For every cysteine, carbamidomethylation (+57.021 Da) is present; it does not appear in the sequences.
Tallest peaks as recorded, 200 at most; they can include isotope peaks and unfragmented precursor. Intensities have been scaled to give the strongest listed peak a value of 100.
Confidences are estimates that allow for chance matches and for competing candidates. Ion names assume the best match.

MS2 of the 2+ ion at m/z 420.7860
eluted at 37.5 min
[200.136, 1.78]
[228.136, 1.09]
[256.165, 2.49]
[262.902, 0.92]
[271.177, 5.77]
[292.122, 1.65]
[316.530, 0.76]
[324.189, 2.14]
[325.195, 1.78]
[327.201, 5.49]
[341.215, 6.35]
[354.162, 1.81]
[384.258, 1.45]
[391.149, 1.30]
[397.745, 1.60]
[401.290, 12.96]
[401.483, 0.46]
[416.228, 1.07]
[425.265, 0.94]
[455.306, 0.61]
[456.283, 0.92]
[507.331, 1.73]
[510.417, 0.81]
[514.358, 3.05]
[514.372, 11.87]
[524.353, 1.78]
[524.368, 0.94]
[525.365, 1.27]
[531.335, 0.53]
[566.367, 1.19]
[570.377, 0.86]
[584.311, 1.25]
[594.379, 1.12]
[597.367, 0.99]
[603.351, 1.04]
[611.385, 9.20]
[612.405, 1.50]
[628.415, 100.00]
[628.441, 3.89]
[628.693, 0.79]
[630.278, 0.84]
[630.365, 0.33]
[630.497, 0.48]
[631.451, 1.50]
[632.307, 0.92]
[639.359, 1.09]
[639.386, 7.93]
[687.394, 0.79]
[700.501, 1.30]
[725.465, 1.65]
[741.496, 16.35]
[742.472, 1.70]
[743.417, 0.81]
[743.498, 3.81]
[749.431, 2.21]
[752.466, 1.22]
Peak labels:
| m/z | ion |
|---|---|
| 401.290 | y3 +ILR |
| 514.372 | y4 +L |
| 628.415 | y5 +N |
| 741.496 | y6 +I |
| 327.201 | b3 +VIN |
| 271.177 | y2-NH3 |
| 384.258 | y3-NH3 |
| 611.385 | y5-NH3 |
| 228.136 | int(IN) |
Sequences that fit: {"VINLILR": "secure, 99%"}
Modifications: none | Formula: C39H73N11O9 | Cleavages seen: 4 of 6 | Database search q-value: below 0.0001 | From protein: TetR-family transcriptional regulator (CCNA_01864, A0A0H3C8D2) | Species: Caulobacter vibrioides | Neutral mass: 839.557 Da

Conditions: Derived from Caulobacter vibrioides NA1000. Sample conditions: strain: NA1000; material: whole cells. The protease used was trypsin. Recorded on timsTOF Pro.